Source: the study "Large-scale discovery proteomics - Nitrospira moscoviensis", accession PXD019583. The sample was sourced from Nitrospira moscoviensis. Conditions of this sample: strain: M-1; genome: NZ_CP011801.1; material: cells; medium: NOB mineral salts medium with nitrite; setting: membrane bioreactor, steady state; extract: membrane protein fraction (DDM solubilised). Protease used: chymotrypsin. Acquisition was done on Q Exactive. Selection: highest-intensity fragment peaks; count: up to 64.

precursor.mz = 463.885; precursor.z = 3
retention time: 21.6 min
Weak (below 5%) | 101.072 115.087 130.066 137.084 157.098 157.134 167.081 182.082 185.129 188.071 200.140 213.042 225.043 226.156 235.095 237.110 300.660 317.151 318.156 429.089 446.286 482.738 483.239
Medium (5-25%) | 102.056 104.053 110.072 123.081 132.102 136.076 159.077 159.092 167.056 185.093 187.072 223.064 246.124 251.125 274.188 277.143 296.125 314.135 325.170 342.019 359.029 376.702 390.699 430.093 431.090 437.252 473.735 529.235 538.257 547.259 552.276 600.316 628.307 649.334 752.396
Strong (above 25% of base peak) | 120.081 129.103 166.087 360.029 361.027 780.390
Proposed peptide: SWGRVGHPSEMF
Est. probability: 0.60
Fragment ions: 166.087 -> y1, 780.390 -> b7, 390.699 -> b7++, 482.738 -> b9++, 547.259 -> b10++, 473.735 -> b9-H2O++, 538.257 -> b10-H2O++, 246.124 -> a2, 752.396 -> a7, 296.125 -> internal-PSE-H2O, 314.135 -> internal-PSE, 102.056 -> imm(E), 104.053 -> imm(M), 110.072 -> imm(H), 120.081 -> imm(F), 159.092 -> imm(W), 483.239 -> b9++ M+1